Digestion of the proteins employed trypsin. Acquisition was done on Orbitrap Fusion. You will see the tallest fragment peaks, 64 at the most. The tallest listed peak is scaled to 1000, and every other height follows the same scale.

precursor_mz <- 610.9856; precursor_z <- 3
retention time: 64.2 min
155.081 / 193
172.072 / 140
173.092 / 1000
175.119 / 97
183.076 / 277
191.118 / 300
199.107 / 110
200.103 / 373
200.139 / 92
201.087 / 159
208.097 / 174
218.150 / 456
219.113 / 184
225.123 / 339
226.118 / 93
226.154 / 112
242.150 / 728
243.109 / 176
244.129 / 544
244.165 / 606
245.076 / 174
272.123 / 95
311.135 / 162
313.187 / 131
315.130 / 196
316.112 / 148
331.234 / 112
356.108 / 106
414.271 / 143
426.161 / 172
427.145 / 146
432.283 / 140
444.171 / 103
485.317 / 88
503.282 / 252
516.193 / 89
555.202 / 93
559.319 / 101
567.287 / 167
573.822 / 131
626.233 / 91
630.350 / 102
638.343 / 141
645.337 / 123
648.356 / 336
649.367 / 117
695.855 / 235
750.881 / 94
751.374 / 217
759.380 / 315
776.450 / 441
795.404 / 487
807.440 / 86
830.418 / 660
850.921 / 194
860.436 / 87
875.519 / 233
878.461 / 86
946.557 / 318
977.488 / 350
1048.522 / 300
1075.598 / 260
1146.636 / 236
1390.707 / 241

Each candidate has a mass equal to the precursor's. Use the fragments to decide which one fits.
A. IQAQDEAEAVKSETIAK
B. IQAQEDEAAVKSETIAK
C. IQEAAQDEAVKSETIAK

Candidate A. Tally of matched b and y ions: 16 for A, 14 for B and 10 for C.

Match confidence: very strong
Peak labels:
242.150 b2
795.404 y15^2
218.150 y2
776.450 y7
225.123 b2-17
648.356 y6
946.557 y9
1075.598 y10
1390.707 y13
1146.636 y11
695.855 y13^2
875.519 y8
751.374 y14-17^2
315.130 int AQD
850.921 y16-17^2
316.112 int DEA
414.271 y4-18
638.343 y12^2
432.283 y4
313.187 b3
573.822 y11^2
331.234 y3
444.171 int AQDE
630.350 y6-18
272.123 int AEA
750.881 y14-18^2
200.139 y2-18